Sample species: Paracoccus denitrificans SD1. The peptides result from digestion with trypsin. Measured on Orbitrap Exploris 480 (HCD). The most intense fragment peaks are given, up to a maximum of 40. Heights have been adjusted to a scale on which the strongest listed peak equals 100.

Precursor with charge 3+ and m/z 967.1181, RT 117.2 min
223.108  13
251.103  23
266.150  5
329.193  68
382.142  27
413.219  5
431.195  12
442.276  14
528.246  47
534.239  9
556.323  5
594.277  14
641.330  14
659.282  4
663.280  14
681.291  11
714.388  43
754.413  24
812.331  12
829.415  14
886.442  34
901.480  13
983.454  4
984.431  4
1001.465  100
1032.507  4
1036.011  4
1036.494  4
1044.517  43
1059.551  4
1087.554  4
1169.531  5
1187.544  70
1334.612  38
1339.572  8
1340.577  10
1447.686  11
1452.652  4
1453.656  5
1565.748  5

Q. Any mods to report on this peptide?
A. Yes. On the peptide: deamidation on N17.

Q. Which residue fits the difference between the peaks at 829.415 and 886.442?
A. Difference 57.027, in line with glycine (G) (residue mass 57.021).

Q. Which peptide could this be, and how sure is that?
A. {"SYMLGEMPPAFDLLFWN(deam)GDGTNLPGR": 0.99}

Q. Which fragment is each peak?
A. 1001.465 is y10, 1187.544 is y11, 329.193 is y3, 528.246 is internal PPAFD, 714.388 is y7, 1044.517 is y19^2+, 1334.612 is y12, 886.442 is y9, 382.142 is b3, 251.103 is b2, 829.415 is y8, 594.277 is y11^2+, 442.276 is y4, 663.280 is b6-H2O, 641.330 is internal PPAFDL, 223.108 is a2, 812.331 is b7, 431.195 is internal MLGE, 1447.686 is y13, 681.291 is b6, 1340.577 is b12 iso1, 534.239 is b5-H2O, 1339.572 is b12, 413.219 is internal PPAF, 1453.656 is b13 iso1, 1565.748 is b14, 1169.531 is y11-H2O, 556.323 is y5, 266.150 is internal PPA, 983.454 is y10-H2O, 1036.011 is y19-NH3^2+, 1452.652 is b13, 984.431 is y10-NH3

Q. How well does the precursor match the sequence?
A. The expected m/z is 967.1192, making the error -1.1 ppm.

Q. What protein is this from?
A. Poly(R)-hydroxyalkanoic acid synthase, class I (Pden_0958, A1B0M5), residues 598 to 623.

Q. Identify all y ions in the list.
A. y3, y4, y5, y7, y8, y9, y10, y11, y12, y13 and y19.